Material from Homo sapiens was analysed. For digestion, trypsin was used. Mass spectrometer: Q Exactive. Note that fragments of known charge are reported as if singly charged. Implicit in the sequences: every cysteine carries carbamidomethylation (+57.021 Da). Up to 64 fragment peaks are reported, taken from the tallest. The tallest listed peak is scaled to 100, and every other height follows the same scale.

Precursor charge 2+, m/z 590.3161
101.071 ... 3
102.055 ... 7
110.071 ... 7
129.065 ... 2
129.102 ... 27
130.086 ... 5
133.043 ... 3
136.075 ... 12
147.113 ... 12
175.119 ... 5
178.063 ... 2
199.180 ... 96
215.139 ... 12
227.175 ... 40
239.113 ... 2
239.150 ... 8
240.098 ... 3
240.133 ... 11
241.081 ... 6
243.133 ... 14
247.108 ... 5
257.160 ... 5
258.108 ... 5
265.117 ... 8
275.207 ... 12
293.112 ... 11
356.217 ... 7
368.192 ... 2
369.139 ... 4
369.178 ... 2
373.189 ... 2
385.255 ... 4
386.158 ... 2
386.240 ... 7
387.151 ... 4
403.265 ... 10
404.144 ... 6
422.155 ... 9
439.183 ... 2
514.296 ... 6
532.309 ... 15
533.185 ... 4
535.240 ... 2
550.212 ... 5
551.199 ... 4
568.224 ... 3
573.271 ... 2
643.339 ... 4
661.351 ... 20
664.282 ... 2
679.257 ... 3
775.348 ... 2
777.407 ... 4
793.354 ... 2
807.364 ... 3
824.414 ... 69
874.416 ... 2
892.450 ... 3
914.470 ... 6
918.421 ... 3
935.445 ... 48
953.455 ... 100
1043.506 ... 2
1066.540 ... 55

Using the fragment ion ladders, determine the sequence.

The precursor ion at m/z 590.3161 carries charge 2+, so its neutral mass is 1178.618 Da.

y ladder (C-terminus first), start = water + proton (19.018):
y1 147.113: +128.095 = K
y2 275.207: +128.094 = K
y3 403.265: +128.058 = Q
y4 532.309: +129.044 = E
y5 661.351: +129.042 = E
y6 824.414: +163.063 = Y
y7 953.455: +129.041 = E
y8 1066.540: +113.085 = L/I
From the end of the y ladder to the whole peptide (MH+): 113.08 = L/I

b series read N-terminus first; origin at a proton (1.007):
b2 227.175: +226.168 = a gap consistent with L/I + L/I
b3 356.217: +129.042 = E

The matched sequence, ILEYEEQKK, has a theoretical mass of 1178.618 Da. The steps do not tell L from I, so the letters chosen there are not shown by the ladders.

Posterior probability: 0.99
What each peak is:
ion	m/z
immonium Q	101.071
immonium E	102.055
y1-H2O	129.102
y1-NH3	130.086
immonium Y	136.075
y1	147.113
a2	199.180
int. LE-CO	215.139
b2	227.175
int. EQ-H2O	240.098
int. LE	243.133
int. QK	257.160
int. EQ	258.108
int. EY-CO	265.117
y2	275.207
int. EY	293.112
b3	356.217
int. EEQ-H2O	369.139
y3-H2O	385.255
y3-NH3	386.240
int. EEQ	387.151
y3	403.265
int. EYE-H2O	404.144
int. EYE	422.155
y4-H2O	514.296
y4	532.309
int. LEYE	535.240
int. YEEQ	550.212
int. EYEE	551.199
y5-H2O	643.339
y5	661.351
y6	824.414
y7-H2O	935.445
y7	953.455
y8	1066.540